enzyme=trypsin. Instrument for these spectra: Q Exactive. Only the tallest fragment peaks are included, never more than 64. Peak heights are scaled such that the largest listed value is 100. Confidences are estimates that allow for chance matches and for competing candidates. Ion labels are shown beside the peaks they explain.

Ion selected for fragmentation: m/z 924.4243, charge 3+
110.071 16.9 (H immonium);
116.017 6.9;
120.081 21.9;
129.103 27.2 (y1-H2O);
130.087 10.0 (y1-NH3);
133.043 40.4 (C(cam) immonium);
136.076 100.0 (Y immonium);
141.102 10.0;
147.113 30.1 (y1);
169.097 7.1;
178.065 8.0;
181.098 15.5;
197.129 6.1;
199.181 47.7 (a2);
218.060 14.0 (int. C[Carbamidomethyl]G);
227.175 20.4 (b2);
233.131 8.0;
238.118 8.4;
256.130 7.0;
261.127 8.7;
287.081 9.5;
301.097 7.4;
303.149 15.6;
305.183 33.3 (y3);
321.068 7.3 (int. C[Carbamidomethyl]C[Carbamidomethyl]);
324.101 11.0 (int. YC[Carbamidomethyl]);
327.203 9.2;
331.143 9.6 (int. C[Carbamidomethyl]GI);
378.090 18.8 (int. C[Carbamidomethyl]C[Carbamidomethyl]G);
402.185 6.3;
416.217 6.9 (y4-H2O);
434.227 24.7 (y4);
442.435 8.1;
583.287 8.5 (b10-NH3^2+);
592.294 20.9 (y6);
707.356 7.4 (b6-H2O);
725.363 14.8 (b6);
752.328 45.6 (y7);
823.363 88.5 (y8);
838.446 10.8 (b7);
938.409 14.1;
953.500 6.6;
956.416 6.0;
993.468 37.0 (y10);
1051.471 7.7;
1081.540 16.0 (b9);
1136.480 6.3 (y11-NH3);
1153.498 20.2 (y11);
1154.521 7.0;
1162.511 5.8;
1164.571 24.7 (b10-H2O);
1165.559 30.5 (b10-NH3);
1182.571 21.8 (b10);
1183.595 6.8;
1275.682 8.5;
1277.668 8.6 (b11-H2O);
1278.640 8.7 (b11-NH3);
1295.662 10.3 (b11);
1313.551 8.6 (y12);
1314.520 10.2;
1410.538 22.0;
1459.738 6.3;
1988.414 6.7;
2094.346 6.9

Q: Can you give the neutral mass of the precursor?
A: 2770.251 Da, which is the difference m/z − 1.00728 multiplied by 3.

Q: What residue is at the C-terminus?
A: K (lysine).

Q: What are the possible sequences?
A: LIEMTHLNETLYC[Carbamidomethyl]C[Carbamidomethyl]GIAC[Carbamidomethyl]SAEGTK [high, 99%]

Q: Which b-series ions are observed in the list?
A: b2, b6, b7, b9, b10 and b11.

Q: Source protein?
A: 4-hydroxybutyryl-CoA dehydratase/vinylacetyl-CoA-Delta-isomerase (HMPREF9195_01869, A0AA87NQI7, Treponema medium), residues 330 to 353.

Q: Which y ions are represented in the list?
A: y1, y3, y4, y6, y7, y8, y10, y11 and y12.

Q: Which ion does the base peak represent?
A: The signal at m/z 136.076 is annotated Y immonium: the immonium ion of tyrosine.